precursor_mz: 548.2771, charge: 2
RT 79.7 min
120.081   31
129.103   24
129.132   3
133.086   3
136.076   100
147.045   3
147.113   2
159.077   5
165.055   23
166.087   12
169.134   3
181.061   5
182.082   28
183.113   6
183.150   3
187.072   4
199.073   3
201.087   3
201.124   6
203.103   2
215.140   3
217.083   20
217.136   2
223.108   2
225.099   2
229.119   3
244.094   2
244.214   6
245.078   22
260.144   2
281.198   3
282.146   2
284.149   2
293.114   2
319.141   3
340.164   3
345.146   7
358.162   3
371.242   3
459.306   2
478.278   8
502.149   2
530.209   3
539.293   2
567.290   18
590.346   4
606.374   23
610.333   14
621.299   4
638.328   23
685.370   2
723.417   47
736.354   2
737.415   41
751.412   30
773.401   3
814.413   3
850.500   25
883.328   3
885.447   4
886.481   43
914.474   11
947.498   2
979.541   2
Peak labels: imm. Y = 136.076; y1+ = 182.082; a2+ = 183.113; b3+ = 282.146; b5++ = 284.149; y2+ = 345.146; a5+ = 539.293; b5+ = 567.290; a6+ = 610.333; b6-NH3+ = 621.299; b6+ = 638.328; y5+ = 685.370; a7+ = 723.417; b7+ = 751.412; y6+ = 814.413; y7+ = 885.447; a8+ = 886.481; b8+ = 914.474
Proposed peptide: [-17.0265]-QVAERALYY
How sure: firm, 99%
Elemental formula: C51H74N12O15
Calculated monoisotopic mass: 1094.5397 Da
Precursor error: -0.0 ppm
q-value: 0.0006
Order not fixed by the main ion series: Q1-V2

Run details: The sample originates from Homo sapiens. Sample conditions: material: lung tumor tissue; clinical group: non-small cell lung carcinoma; extract: MHC class I immunoprecipitation (W6/32), eluted peptides. Undigested sample; no protease applied. For these measurements the instrument was orbitrap.